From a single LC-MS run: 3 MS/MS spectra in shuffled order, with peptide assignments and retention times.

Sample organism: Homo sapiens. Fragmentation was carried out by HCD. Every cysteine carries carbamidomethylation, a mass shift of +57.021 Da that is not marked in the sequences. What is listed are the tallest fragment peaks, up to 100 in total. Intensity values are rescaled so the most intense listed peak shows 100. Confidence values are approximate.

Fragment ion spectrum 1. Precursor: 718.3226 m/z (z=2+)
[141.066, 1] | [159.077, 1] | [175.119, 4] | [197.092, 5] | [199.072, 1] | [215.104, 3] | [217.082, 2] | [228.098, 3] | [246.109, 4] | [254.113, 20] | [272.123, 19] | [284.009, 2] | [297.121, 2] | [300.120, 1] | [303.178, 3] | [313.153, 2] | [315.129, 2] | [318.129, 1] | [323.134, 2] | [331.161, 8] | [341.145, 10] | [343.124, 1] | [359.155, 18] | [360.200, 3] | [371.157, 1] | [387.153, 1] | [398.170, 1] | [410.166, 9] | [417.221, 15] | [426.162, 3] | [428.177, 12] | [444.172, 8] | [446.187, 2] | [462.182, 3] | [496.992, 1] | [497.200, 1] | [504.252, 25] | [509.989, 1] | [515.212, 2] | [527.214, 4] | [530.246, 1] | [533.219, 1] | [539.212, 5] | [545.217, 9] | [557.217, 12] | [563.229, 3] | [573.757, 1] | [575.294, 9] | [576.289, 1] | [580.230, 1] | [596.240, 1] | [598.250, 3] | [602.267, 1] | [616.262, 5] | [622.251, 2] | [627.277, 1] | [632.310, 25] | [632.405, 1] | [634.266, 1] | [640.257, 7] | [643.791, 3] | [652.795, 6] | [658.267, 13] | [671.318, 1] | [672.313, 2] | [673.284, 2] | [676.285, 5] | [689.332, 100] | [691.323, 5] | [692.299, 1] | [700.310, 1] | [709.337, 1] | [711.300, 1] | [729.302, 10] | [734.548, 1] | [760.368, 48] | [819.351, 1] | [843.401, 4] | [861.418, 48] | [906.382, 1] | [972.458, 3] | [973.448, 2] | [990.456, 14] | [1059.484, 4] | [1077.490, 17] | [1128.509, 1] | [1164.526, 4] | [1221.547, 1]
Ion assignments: 175.119 = y1; 303.178 = y3; 360.200 = y4; 417.221 = y5; 504.252 = y6; 575.294 = y7; 632.310 = y8; 689.332 = y9; 760.368 = y10; 861.418 = y11; 990.456 = y12; 1077.490 = y13; 1164.526 = y14; 1221.547 = y15; 215.104 = b2; 272.123 = b3; 359.155 = b4; 446.187 = b5; 676.285 = b7; 671.318 = y9-H2O; 672.313 = y9-NH3; 843.401 = y11-H2O; 972.458 = y12-H2O; 973.448 = y12-NH3; 1059.484 = y13-H2O; 530.246 = y13-H2O²⁺; 573.757 = y14-H2O²⁺; 602.267 = y15-H2O²⁺; 652.795 = y16-H2O²⁺; 197.092 = b2-H2O; 254.113 = b3-H2O; 341.145 = b4-H2O; 428.177 = b5-H2O; 557.217 = b6-H2O; 658.267 = b7-H2O; 729.302 = b8-H2O; 331.161 = a4; 141.066 = int(TG-H2O); 159.077 = int(TG); 199.072 = int(SE-H2O); 217.082 = int(SE); 228.098 = int(TGS-H2O); 246.109 = int(TGS); 300.120 = int(SET-H2O); 318.129 = int(SET)
Best match: [Acetyl]-ATGSSETAGGASGGGAR
Estimated probability: 99%
tR = 26.2 min

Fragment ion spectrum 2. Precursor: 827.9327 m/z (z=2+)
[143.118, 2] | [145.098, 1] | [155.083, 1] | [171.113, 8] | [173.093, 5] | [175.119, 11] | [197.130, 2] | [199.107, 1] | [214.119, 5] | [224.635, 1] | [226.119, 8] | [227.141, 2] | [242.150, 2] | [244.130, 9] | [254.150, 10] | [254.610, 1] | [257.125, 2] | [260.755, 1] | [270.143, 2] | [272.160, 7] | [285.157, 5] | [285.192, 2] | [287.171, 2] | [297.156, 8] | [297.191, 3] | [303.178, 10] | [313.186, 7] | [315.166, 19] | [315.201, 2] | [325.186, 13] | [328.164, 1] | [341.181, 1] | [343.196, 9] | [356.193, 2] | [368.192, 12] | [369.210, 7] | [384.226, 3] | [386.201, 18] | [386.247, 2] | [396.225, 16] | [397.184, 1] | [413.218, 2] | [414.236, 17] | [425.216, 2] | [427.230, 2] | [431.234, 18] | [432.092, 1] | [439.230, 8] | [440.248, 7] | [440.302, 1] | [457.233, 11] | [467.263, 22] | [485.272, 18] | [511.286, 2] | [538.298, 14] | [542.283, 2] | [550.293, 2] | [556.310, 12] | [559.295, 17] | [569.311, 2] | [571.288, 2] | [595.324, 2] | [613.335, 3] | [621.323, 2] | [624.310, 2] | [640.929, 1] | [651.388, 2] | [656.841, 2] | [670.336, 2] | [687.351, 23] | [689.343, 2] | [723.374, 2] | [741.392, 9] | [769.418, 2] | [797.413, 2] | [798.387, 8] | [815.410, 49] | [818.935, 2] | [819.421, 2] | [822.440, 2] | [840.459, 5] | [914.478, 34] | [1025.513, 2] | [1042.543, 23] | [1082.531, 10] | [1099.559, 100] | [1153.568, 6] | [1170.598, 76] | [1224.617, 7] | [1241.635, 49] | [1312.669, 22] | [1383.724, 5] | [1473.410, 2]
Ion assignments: 175.119 = y1; 303.178 = y2; 431.234 = y3; 559.295 = y4; 687.351 = y5; 815.410 = y6; 914.478 = y7; 1042.543 = y8; 1099.559 = y9; 550.293 = y9²⁺; 1170.598 = y10; 1241.635 = y11; 621.323 = y11²⁺; 1312.669 = y12; 656.841 = y12²⁺; 1383.724 = y13; 171.113 = b2; 272.160 = b3; 343.196 = b4; 414.236 = b5; 485.272 = b6; 556.310 = b7; 613.335 = b8; 741.392 = b9; 840.459 = b10; 1224.617 = b13; 670.336 = y5-NH3; 798.387 = y6-NH3; 1025.513 = y8-NH3; 1082.531 = y9-NH3; 1153.568 = y10-NH3; 254.150 = b3-H2O; 325.186 = b4-H2O; 396.225 = b5-H2O; 467.263 = b6-H2O; 538.298 = b7-H2O; 595.324 = b8-H2O; 723.374 = b9-H2O; 822.440 = b10-H2O; 143.118 = a2; 315.201 = a4; 818.935 = prec-H2O²⁺; 819.421 = prec-NH3²⁺; 145.098 = int(AT-CO); 155.083 = int(AT-H2O); 173.093 = int(AT); 214.119 = int(AAA); 226.119 = int(ATA-H2O); 244.130 = int(ATA); 257.125 = int(QQ); 285.157 = int(GQV); 315.166 = int(ATAA); 328.164 = int(AAGQ); 356.193 = int(QVQ); 413.218 = int(GQVQ)
Best match: VATAAAAGQVQQQQQR
Estimated probability: 99%
tR = 28.3 min

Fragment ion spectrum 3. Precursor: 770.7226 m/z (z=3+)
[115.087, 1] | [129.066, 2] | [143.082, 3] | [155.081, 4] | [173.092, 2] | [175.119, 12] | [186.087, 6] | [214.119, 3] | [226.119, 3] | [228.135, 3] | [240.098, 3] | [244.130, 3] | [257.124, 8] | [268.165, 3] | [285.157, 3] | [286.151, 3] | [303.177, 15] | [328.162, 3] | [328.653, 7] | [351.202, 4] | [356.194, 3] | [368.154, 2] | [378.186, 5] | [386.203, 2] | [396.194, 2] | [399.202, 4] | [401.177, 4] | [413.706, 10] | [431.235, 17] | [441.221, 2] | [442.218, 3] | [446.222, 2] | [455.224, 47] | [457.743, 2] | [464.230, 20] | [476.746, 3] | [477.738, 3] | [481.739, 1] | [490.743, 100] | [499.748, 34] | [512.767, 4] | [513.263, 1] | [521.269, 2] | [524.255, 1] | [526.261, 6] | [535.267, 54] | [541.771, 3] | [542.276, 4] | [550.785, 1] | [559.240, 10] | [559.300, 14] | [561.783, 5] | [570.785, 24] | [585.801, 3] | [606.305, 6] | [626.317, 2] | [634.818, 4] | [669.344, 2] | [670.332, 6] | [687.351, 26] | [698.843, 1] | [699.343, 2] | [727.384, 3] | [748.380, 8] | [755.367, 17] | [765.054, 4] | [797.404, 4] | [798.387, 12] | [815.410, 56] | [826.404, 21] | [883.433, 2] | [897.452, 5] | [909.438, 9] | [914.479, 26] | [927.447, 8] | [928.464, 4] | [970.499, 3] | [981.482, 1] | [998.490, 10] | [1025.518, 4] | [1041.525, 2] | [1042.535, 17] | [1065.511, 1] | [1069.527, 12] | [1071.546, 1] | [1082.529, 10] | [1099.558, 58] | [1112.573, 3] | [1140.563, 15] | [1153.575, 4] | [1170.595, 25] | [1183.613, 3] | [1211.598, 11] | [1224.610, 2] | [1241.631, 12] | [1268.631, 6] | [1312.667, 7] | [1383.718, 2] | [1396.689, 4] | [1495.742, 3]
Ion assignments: 175.119 = y1; 303.177 = y2; 431.235 = y3; 687.351 = y5; 815.410 = y6; 914.479 = y7; 457.743 = y7²⁺; 1042.535 = y8; 1099.558 = y9; 1170.595 = y10; 585.801 = y10²⁺; 1241.631 = y11; 1312.667 = y12; 1383.718 = y13; 286.151 = b2; 401.177 = b3; 559.240 = b5; 328.653 = b6²⁺; 755.367 = b7; 378.186 = b7²⁺; 826.404 = b8; 413.706 = b8²⁺; 927.447 = b9; 464.230 = b9²⁺; 998.490 = b10; 499.748 = b10²⁺; 1069.527 = b11; 535.267 = b11²⁺; 1140.563 = b12; 570.785 = b12²⁺; 1211.598 = b13; 606.305 = b13²⁺; 1268.631 = b14; 634.818 = b14²⁺; 1396.689 = b15; 698.843 = b15²⁺; 1495.742 = b16; 748.380 = b16²⁺; 670.332 = y5-NH3; 798.387 = y6-NH3; 897.452 = y7-NH3; 1025.518 = y8-NH3; 513.263 = y8-NH3²⁺; 1082.529 = y9-NH3; 541.771 = y9-NH3²⁺; 1153.575 = y10-NH3; 1224.610 = y11-NH3; 909.438 = b9-H2O; 455.224 = b9-H2O²⁺; 490.743 = b10-H2O²⁺; 526.261 = b11-H2O²⁺; 561.783 = b12-H2O²⁺; 970.499 = a10; 1041.525 = a11; 1112.573 = a12; 115.087 = int(AA-CO); 129.066 = int(AG); 143.082 = int(AA); 155.081 = int(AT-H2O); 173.092 = int(AT); 186.087 = int(GQ); 214.119 = int(AAA); 226.119 = int(ATA-H2O); 228.135 = int(QV); 244.130 = int(ATA); 257.124 = int(QQ); 268.165 = int(APV); 285.157 = int(GQV); 328.162 = int(AAGQ); 356.194 = int(QVQ)
Best match: REDSAPVATAAAAGQVQQQQQR
Estimated probability: 99%
tR = 32.3 min